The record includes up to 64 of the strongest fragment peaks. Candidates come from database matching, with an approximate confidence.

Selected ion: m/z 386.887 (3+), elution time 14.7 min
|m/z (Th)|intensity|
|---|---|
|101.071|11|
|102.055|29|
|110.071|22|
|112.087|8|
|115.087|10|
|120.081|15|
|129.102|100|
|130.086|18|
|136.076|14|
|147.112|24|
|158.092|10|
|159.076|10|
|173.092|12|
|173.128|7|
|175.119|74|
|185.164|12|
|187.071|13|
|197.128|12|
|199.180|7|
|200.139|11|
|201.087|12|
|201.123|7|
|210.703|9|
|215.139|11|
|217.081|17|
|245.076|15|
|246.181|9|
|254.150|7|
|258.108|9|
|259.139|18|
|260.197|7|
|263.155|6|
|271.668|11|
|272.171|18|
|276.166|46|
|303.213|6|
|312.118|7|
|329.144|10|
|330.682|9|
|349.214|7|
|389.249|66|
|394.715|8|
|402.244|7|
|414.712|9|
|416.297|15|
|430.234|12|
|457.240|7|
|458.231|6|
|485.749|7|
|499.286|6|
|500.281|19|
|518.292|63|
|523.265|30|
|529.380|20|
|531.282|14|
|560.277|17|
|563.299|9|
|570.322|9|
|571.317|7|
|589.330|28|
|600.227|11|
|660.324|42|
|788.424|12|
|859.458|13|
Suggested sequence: LKQEAAEITR (prob. 98%)
PTMs: none
Backbone bonds with an ion: 6 of 9
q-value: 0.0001
Source protein: Dynein heavy chain, cytoplasmic (LOC116299720, A0A6P8I8B9)
Position in protein: 3767-3776
Measured neutral mass: 1157.639 Da
Annotation: imm Q 101.071; imm E 102.055; imm R-NH3 112.087; y1-NH3 158.092; y1 175.119; y2-NH3 259.139; y2 276.166; QEA internal 329.144; y3 389.249; KQEA internal 457.240; b4 499.286; y4-H2O 500.281; y4 518.292; b5 570.322; y5-H2O 571.317; y5 589.330
Probably mixed in: IGEAKEELNR/3 at m/z 386.88, with y3 402.244; y5 660.324; y6 788.424; y7 859.458

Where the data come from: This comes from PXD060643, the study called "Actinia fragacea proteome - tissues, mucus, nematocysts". Sample species: Actinia fragacea. Sample details: material: nematocysts; extract: SDT buffer protein extract, trypsin digest. For digestion, trypsin was used. Run on Q Exactive HF.